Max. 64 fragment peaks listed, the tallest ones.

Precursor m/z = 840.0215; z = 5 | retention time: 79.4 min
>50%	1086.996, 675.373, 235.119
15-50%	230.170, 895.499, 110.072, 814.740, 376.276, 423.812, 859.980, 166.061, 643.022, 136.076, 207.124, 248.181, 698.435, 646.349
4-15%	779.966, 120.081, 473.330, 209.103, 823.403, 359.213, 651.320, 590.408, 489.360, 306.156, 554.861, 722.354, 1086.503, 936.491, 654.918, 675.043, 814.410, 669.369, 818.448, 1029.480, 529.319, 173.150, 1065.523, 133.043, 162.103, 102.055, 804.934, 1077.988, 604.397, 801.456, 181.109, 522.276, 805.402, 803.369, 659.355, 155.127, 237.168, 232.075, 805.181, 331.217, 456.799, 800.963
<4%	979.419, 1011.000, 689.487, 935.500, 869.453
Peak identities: 1086.996 is b14++ | 675.373 is y13+++ | 235.119 is internal PH | 230.170 is cleaved tag | 895.499 is y11++ | 110.072 is immonium H | 376.276 is y1 | 423.812 is y3++ | 859.980 is y10++ | 643.022 is y12+++ | 136.076 is immonium Y | 207.124 is internal PH-CO | 698.435 is y8++ | 779.966 is y9++ | 120.081 is immonium F | 209.103 is internal HA | 823.403 is b5 | 359.213 is b1 | 651.320 is b3 | 489.360 is y2 | 306.156 is internal PHA | 554.861 is y5++ | 722.354 is b4 | 936.491 is b6 | 654.918 is y7++ | 1029.480 is b13++ | 1065.523 is b7 | 133.043 is immonium C(cam) | 102.055 is immonium E | 1077.988 is b14-H2O++ | 604.397 is y6++ | 181.109 is internal HA-CO | 522.276 is b2 | 659.355 is internal AK[+229.1629]DD | 232.075 is internal C[+57.0215]A | 331.217 is a1
Proposed peptide: [+229.1629]-EYEATLEEC[+57.0215]C[+57.0215]AK[+229.1629]DDPHAC[+57.0215]YSTVFDK[+229.1629]LK[+229.1629] (confidence 99%)
Theoretical neutral mass: 4195.0723 Da
Matched intensity: 77%
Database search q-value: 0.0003
Protein match: Albumin (ALB, P02769)
Organism: Bos taurus
Stretches of unproven order: E8-D13, F23-D24

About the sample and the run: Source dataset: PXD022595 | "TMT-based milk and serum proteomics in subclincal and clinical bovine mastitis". Biological source: Bos taurus. Recorded for this sample: material: serum. enzyme=trypsin. The instrument in this experiment was Q Exactive.